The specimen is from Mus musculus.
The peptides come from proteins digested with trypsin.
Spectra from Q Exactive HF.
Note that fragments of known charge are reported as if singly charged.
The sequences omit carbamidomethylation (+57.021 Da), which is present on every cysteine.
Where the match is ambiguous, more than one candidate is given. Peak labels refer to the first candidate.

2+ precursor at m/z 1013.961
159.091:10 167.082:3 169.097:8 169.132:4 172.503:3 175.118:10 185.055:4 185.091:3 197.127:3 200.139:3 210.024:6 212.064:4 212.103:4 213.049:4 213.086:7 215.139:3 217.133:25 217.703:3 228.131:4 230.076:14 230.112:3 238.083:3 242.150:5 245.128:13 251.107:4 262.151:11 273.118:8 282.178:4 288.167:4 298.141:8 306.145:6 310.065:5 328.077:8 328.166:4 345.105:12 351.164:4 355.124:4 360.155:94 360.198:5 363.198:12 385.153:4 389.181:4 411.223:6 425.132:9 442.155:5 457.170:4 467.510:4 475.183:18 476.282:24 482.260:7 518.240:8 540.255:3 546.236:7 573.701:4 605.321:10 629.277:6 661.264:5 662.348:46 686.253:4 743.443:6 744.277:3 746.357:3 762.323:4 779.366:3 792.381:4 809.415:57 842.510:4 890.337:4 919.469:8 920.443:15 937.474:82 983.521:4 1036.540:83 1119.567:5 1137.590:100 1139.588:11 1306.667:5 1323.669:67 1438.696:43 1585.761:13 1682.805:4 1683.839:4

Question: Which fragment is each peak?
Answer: 175.118 -> y1 +R | 262.151 -> y2 +S | 363.198 -> y3 +T | 476.282 -> y4 +L | 605.321 -> y5 +E | 662.348 -> y6 +G | 809.415 -> y7 +F | 937.474 -> y8 +Q | 1036.540 -> y9 +V | 1137.590 -> y10 +T | 1323.669 -> y11 +W | 1438.696 -> y12 +D | 1585.761 -> y13 +F | 1682.805 -> y14 +P | 230.076 -> b2 +DN | 345.105 -> b3 +D | 442.155 -> b4 +P | 890.337 -> b7 +FDW | 245.128 -> y2-NH3 | 792.381 -> y7-NH3 | 919.469 -> y8-H2O | 920.443 -> y8-NH3 | 1119.567 -> y10-H2O | 212.064 -> b2-H2O | 213.049 -> b2-NH3 | 328.077 -> b3-NH3 | 425.132 -> b4-NH3 | 185.091 -> int DP-CO | 197.127 -> int LT-H2O | 213.086 -> int DP | 215.139 -> int LT | 360.155 -> int DPF | 475.183 -> int DPFD | 546.236 -> int PFDW | 159.091 -> Imm-W

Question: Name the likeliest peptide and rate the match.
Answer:
1. DNDPFDWTVQFGELTSR	secure, 99%

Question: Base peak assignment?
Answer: m/z 1137.590 represents y10, namely the last 10 residues (TVQFGELTSR), charge 1+.

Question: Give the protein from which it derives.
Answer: Testisin (Prss21, Q9JHJ7), residues 100 to 116.

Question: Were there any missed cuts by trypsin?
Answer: Missed cleavages: none.